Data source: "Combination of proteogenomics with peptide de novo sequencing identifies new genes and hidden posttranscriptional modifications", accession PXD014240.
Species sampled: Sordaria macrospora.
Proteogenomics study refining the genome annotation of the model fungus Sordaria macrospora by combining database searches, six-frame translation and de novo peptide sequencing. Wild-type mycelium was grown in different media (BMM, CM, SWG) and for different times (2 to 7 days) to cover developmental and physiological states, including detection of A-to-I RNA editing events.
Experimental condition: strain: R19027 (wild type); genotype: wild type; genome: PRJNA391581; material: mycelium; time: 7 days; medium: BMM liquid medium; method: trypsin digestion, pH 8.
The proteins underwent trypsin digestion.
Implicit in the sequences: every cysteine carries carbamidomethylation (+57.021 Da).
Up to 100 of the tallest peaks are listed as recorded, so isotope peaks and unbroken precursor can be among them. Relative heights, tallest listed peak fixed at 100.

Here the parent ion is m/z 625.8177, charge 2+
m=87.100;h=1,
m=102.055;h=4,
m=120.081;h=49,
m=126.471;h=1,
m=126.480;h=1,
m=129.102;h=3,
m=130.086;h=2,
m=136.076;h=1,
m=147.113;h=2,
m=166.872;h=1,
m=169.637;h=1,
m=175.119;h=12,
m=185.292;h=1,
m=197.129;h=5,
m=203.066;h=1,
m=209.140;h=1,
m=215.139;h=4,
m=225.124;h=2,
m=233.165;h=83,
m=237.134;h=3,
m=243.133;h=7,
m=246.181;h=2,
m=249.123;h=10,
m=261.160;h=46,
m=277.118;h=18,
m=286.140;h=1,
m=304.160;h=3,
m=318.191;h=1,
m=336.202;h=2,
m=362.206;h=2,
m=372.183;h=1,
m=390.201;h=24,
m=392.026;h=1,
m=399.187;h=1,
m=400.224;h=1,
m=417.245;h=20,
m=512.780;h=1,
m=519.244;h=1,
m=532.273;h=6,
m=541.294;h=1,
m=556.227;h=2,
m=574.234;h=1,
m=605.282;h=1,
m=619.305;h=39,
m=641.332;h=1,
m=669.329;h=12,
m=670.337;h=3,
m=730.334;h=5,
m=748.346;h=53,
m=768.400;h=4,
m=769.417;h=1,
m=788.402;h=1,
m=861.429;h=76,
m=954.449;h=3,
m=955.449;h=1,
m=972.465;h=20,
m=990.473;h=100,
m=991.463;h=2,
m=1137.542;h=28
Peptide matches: {"IFELESDLER": 0.99}
PTMs: none; Calculated monoisotopic mass: 1249.6190 Da; Explained intensity: 91%; Backbone bonds with an ion: 9 of 9; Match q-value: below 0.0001; Source protein: Chromo domain-containing protein (SMACR_06639, A0A8S8ZQ21); Taxon: Sordaria macrospora; Stretches of unproven order: none
Peak identities: 175.119 (y1), 304.160 (y2), 417.245 (y3), 532.273 (y4), 619.305 (y5), 748.346 (y6), 861.429 (y7), 990.473 (y8), 1137.542 (y9), 261.160 (b2), 390.201 (b3), 730.334 (y6-H2O), 972.465 (y8-H2O), 233.165 (a2), 362.206 (a3), 203.066 (internal SD), 215.139 (internal EL-CO), 225.124 (internal EL-H2O), 243.133 (internal EL), 249.123 (internal FE-CO), 277.118 (internal FE), 519.244 (internal FELE), 102.055 (imm(E)), 120.081 (imm(F))